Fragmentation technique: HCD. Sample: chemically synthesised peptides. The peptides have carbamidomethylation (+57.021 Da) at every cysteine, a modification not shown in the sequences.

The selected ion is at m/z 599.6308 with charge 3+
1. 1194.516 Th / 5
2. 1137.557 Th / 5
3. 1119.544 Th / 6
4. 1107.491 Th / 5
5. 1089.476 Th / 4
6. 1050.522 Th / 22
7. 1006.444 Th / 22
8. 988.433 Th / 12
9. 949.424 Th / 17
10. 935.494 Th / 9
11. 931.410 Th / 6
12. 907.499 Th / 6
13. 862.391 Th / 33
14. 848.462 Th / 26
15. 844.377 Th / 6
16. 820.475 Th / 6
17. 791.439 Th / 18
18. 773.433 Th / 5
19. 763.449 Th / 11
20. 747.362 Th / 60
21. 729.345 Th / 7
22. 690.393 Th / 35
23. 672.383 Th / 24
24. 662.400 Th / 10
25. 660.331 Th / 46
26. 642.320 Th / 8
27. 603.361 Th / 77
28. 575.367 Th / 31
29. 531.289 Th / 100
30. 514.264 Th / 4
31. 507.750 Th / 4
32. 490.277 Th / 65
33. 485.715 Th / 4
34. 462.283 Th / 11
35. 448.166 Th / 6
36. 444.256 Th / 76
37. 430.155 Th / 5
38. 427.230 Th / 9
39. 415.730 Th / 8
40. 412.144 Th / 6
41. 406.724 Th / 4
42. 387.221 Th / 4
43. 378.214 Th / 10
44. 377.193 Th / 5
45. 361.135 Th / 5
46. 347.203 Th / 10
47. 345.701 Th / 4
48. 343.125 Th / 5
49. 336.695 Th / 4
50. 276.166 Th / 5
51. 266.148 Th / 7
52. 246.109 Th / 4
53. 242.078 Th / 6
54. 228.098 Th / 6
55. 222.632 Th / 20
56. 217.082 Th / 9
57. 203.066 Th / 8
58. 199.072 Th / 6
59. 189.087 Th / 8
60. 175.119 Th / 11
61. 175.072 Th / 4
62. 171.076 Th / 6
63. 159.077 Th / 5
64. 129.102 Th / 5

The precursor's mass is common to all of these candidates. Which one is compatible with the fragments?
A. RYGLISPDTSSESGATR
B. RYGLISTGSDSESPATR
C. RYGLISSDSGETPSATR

B
Matched fragment ions of the b and y series: 10 for A, 24 for B and 12 for C.

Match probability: 0.99
Identified fragments: 159.077 int(TG); 171.076 int(ST-H2O); 175.072 int(SD-CO); 175.119 y1; 189.087 int(ST); 199.072 int(SE-H2O); 203.066 int(SD); 217.082 int(SE); 222.632 y4++; 228.098 int(STG-H2O); 246.109 int(STG); 266.148 y5++; 276.166 y2; 336.695 b6-H2O++; 345.701 b6++; 347.203 y3; 361.135 int(TGSD); 377.193 b3; 387.221 b7-H2O++; 415.730 b8-H2O++; 427.230 y4-NH3; 444.256 y4; 462.283 a4; 490.277 b4; 514.264 y5-NH3; 531.289 y5; 575.367 a5; 603.361 b5; 642.320 y6-H2O; 660.331 y6; 662.400 a6; 672.383 b6-H2O; 690.393 b6; 747.362 y7; 763.449 a7; 773.433 b7-H2O; 791.439 b7; 844.377 y8-H2O; 848.462 b8; 862.391 y8; 907.499 a9; 931.410 y9-H2O; 935.494 b9; 949.424 y9; 988.433 y10-H2O; 1006.444 y10; 1050.522 b10; 1089.476 y11-H2O; 1107.491 y11; 1119.544 b11-H2O; 1137.557 b11; 1194.516 y12